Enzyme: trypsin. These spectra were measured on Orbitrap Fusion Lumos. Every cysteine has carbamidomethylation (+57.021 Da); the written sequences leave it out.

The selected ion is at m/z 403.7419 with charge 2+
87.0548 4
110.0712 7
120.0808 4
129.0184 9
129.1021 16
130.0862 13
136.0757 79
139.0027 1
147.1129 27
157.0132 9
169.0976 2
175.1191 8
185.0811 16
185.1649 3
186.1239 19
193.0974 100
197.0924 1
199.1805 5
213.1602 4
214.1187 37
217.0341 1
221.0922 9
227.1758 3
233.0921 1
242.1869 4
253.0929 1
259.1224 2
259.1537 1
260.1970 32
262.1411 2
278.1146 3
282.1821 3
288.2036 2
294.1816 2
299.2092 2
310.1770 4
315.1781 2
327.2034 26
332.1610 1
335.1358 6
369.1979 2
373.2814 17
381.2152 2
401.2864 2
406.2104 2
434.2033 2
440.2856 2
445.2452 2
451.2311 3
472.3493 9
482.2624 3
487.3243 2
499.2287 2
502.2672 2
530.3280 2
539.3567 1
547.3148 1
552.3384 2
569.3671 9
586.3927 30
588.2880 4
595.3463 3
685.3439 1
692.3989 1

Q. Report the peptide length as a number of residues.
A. Length: 7 residues.

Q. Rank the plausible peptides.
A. GYNVILK
Probability correct: 0.99

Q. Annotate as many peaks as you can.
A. 87.0548 -> imm(N) | 129.1021 -> y1-H2O | 130.0862 -> y1-NH3 | 136.0757 -> imm(Y) | 147.1129 -> y1 | 185.1649 -> VI-CO internal | 186.1239 -> NV-CO internal | 193.0974 -> a2 | 199.1805 -> IL-CO internal | 213.1602 -> VI internal | 214.1187 -> NV internal | 221.0922 -> b2 | 227.1758 -> IL internal | 242.1869 -> y2-H2O | 260.1970 -> y2 | 278.1146 -> YN internal | 327.2034 -> NVI internal | 335.1358 -> b3 | 373.2814 -> y3 | 406.2104 -> a4 | 434.2033 -> b4 | 440.2856 -> NVIL internal | 472.3493 -> y4 | 569.3671 -> y5-NH3 | 586.3927 -> y5